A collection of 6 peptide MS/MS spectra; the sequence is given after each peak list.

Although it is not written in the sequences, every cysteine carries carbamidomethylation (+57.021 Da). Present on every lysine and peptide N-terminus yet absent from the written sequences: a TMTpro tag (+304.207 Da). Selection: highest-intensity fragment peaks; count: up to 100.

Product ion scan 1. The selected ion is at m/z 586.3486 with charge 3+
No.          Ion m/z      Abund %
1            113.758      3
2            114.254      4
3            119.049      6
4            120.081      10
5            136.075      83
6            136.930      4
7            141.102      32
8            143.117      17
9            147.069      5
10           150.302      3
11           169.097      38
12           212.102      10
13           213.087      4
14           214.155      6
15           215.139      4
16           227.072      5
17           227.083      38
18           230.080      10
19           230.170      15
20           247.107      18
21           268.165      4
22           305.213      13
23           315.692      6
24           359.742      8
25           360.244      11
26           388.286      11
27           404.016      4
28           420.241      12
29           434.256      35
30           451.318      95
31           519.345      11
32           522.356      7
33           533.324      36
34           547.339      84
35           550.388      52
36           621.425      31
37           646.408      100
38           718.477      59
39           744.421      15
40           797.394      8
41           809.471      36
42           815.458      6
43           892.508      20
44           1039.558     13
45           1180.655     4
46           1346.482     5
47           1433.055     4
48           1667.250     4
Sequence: EIVYTEPAVK (high, 99%)
Mass error: -1.6 ppm; Stretches of unproven order: T5-E6
What each peak is: 136.075 (immonium Y), 141.102 (internal PA-CO), 169.097 (internal PA), 268.165 (internal PAV), 305.213 (tag ion), 359.742 (y4 2+), 434.256 (b1), 451.318 (y1), 519.345 (a2), 547.339 (b2), 550.388 (y2), 621.425 (y3), 646.408 (b3), 718.477 (y4), 809.471 (b4), 892.508 (b5-H2O), 1039.558 (b6)

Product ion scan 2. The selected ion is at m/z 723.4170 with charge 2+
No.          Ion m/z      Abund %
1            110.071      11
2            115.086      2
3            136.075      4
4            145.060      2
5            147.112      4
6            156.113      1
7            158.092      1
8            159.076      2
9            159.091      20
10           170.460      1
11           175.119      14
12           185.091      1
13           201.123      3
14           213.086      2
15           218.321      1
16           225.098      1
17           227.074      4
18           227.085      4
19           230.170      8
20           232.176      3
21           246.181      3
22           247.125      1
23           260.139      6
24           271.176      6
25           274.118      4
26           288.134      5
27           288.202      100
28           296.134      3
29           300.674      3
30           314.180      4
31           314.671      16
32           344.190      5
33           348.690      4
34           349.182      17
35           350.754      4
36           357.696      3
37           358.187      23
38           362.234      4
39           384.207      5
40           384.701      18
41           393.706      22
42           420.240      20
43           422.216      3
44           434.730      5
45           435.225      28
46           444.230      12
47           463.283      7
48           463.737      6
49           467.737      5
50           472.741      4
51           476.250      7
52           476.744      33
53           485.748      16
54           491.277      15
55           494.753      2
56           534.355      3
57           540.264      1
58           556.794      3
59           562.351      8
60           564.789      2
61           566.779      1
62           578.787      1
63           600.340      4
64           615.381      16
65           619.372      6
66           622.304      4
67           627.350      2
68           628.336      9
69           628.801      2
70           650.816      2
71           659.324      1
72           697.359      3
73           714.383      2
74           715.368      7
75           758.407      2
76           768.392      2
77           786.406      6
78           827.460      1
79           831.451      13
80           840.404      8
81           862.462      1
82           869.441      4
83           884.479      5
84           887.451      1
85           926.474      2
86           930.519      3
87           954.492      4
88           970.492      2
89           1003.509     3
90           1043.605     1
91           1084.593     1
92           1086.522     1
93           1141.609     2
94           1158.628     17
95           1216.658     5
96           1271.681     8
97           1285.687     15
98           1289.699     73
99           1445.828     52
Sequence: GTVGPDVIDIR (high, 99%)
Mass error: -1.1 ppm; Stretches of unproven order: P5-D6
What each peak is: 158.092 (y1-NH3), 175.119 (y1), 271.176 (y2-NH3), 288.202 (y2), 362.234 (b1), 463.283 (b2), 534.355 (a3), 540.264 (internal PDVID), 562.351 (b3), 615.381 (y5), 619.372 (b4), 827.460 (y7), 831.451 (b6), 884.479 (y8), 930.519 (b7), 1043.605 (b8), 1084.593 (y10), 1158.628 (b9), 1445.828 (precursor)

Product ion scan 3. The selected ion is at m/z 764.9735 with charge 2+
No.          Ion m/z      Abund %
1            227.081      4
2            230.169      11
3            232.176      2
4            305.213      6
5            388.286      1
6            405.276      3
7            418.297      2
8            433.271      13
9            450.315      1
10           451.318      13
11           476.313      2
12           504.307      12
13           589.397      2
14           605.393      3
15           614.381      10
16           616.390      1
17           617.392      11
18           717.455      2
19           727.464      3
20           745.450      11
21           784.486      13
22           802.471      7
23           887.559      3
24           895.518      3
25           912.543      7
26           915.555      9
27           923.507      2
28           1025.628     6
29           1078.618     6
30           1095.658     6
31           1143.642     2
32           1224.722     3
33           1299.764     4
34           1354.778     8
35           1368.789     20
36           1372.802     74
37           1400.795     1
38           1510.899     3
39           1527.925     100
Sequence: QALQGLYK (high, 99%)
Mass error: +3.6 ppm; Stretches of unproven order: none
What each peak is: 305.213 (tag ion), 405.276 (a1), 433.271 (b1), 451.318 (y1), 476.313 (a2), 504.307 (b2), 589.397 (a3), 614.381 (y2), 617.392 (b3), 717.455 (a4), 727.464 (y3), 745.450 (b4), 784.486 (y4), 802.471 (b5), 887.559 (a6), 895.518 (y5-NH3), 912.543 (y5), 915.555 (b6), 1025.628 (y6), 1078.618 (b7)

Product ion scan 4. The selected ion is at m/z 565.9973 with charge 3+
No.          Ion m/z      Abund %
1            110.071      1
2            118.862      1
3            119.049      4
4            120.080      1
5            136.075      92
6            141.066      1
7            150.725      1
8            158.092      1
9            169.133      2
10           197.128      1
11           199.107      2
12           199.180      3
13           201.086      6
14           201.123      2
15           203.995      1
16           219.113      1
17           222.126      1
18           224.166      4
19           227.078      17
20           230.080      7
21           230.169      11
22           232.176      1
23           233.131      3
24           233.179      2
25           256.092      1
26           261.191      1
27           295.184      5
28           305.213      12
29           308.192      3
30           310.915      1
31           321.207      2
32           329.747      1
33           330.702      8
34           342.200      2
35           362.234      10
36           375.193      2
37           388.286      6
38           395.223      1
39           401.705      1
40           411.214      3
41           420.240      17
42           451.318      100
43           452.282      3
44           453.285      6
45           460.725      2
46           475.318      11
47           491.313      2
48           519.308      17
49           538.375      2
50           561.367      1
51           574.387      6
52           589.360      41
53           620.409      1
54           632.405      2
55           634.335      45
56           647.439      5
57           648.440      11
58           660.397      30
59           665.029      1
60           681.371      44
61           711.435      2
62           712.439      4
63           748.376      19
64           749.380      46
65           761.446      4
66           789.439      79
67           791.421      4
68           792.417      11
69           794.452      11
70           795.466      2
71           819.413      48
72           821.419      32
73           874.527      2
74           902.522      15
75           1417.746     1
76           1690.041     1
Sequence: GINAELLDDK (high, 99%)
Mass error: +0.0 ppm; Stretches of unproven order: none
What each peak is: 305.213 (tag ion), 342.200 (internal LLD), 362.234 (b1), 451.318 (y1), 475.318 (b2), 561.367 (a3), 589.360 (b3), 632.405 (a4), 660.397 (b4), 681.371 (y3), 761.446 (a5), 789.439 (b5), 794.452 (y4), 874.527 (a6), 902.522 (b6)

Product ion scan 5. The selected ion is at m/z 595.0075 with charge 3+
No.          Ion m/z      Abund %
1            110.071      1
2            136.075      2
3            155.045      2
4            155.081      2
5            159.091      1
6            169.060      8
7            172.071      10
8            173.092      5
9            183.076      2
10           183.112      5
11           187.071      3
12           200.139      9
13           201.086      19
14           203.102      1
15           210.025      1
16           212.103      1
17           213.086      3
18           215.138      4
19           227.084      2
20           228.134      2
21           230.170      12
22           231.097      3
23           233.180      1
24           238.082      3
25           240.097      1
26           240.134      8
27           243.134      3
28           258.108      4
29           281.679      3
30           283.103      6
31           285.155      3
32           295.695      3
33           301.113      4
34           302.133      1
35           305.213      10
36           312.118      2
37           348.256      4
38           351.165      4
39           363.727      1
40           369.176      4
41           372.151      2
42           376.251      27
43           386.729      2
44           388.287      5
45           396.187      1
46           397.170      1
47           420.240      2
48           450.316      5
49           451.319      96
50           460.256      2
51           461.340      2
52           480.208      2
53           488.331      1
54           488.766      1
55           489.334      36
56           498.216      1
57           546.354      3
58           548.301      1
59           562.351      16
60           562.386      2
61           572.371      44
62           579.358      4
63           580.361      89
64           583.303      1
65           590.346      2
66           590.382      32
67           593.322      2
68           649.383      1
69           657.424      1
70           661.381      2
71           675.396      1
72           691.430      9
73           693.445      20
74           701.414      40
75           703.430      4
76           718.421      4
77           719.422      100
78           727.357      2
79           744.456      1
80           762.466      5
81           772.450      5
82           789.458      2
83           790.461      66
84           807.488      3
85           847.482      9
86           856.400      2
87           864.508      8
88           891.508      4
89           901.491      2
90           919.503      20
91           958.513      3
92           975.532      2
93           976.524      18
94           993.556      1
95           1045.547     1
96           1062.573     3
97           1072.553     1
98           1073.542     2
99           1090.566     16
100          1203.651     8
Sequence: ALTEAEGNLEK (high, 99%)
Mass error: -0.8 ppm; Stretches of unproven order: none
What each peak is: 169.060 (internal EG-H2O), 172.071 (internal GN), 173.092 (internal EA-CO), 183.076 (internal EA-H2O), 187.071 (internal EG), 200.139 (internal NL-CO), 201.086 (internal EA), 203.102 (internal TE-CO), 213.086 (internal TE-H2O), 215.138 (internal LT), 228.134 (internal NL), 231.097 (internal TE), 240.097 (internal AEG-H2O), 243.134 (internal LE), 258.108 (internal AEG), 281.679 (y2-H2O 2+), 283.103 (internal EGN-H2O), 285.155 (internal GNL), 301.113 (internal EGN), 302.133 (internal TEA), 305.213 (tag ion), 348.256 (a1), 372.151 (internal AEGN), 376.251 (b1), 451.319 (y1), 461.340 (a2), 488.766 (y6-NH3 2+), 489.334 (b2), 562.351 (y2-H2O), 562.386 (a3), 572.371 (b3-H2O), 580.361 (y2), 590.382 (b3), 691.430 (a4), 693.445 (y3), 701.414 (b4-H2O), 719.422 (b4), 762.466 (a5), 772.450 (b5-H2O), 790.461 (b5), 807.488 (y4), 847.482 (y5-NH3), 864.508 (y5), 891.508 (a6), 901.491 (b6-H2O), 919.503 (b6), 958.513 (b7-H2O), 975.532 (y6-H2O), 976.524 (b7), 993.556 (y6), 1062.573 (a8), 1072.553 (b8-H2O), 1073.542 (b8-NH3), 1090.566 (b8), 1203.651 (b9)

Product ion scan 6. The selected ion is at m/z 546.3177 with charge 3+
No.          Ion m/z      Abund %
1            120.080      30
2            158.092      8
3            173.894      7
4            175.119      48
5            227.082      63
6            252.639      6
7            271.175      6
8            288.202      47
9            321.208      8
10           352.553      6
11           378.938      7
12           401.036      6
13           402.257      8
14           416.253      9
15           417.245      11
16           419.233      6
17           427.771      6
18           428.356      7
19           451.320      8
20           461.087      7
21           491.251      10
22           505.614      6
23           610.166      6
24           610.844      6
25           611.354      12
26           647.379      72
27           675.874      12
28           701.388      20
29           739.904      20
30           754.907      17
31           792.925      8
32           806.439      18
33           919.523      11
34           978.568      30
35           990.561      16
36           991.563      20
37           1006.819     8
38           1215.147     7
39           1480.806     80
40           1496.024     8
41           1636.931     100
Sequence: RADAIFIEELR (high, 99%)
Mass error: +2.7 ppm; Stretches of unproven order: R1-D3, I7-E8
What each peak is: 120.080 (immonium F), 158.092 (y1-NH3), 175.119 (y1), 271.175 (y2-NH3), 288.202 (y2), 416.253 (b5 2+), 417.245 (y3), 647.379 (b3), 701.388 (b4-NH3), 806.439 (y6), 919.523 (y7), 978.568 (b6), 990.561 (y8), 1636.931 (precursor)

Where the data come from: For digestion, trypsin was used. Instrument for these spectra: Orbitrap Exploris 480. The peak lists were processed by MaxQuant, which moves fragments of known charge to their 1+ m/z.